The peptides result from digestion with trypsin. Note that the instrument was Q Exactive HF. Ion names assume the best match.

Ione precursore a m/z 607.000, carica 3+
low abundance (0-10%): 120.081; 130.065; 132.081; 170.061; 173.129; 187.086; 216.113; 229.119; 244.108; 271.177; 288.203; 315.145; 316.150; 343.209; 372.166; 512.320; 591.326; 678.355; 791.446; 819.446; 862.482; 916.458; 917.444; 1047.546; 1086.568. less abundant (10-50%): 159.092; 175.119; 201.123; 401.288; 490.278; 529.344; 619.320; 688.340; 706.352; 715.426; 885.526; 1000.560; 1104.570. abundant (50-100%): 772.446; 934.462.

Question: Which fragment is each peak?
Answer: imm. F = 120.081, imm. W = 159.092, int SL-CO = 173.129, y1+ = 175.119, int SL = 201.123, int GW-CO = 216.113, int LD = 229.119, int GW = 244.108, y2-NH3+ = 271.177, y2+ = 288.203, int WQ = 315.145, int SLD = 316.150, b3+ = 343.209, int GWQ = 372.166, y3+ = 401.288, b4+ = 490.278, y4-NH3+ = 512.320, y4+ = 529.344, a5+ = 591.326, b5+ = 619.320, a6+ = 678.355, b6-H2O+ = 688.340, b6+ = 706.352, y5+ = 715.426, y6+ = 772.446, y7+ = 885.526, b8-H2O+ = 916.458, b8-NH3+ = 917.444, b8+ = 934.462, y8+ = 1000.560, b9+ = 1047.546, b10-H2O+ = 1086.568, b10+ = 1104.570

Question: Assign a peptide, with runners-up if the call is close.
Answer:
1) RSVFESLDIGWQLLR (99%)